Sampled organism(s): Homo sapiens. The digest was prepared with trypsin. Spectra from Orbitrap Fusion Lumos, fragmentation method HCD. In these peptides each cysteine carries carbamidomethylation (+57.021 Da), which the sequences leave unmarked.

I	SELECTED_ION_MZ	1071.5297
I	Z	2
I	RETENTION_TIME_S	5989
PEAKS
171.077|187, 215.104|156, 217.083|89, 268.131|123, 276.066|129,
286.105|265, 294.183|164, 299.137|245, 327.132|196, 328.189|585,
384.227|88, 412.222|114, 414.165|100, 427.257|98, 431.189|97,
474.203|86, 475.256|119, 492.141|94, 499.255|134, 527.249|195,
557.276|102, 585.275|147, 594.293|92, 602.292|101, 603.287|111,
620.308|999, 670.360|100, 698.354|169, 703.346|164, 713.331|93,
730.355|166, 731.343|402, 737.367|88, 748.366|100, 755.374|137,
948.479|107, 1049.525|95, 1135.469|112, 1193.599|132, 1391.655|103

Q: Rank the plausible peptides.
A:
- VDLVFLM[Oxidation]DGSTSIQPNDFK - 99%

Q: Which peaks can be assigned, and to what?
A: [(620.31, "y5"), (328.19, "b3"), (731.34, "y6-NH3"), (327.13, "internal PND"), (730.36, "y6-H2O"), (294.18, "y2"), (215.10, "b2"), (475.26, "internal DLVF"), (948.48, "y8"), (1391.66, "y13-CH4SO"), (602.29, "y5-H2O"), (748.37, "y6"), (427.26, "b4"), (1049.53, "y9"), (474.20, "internal PNDF")]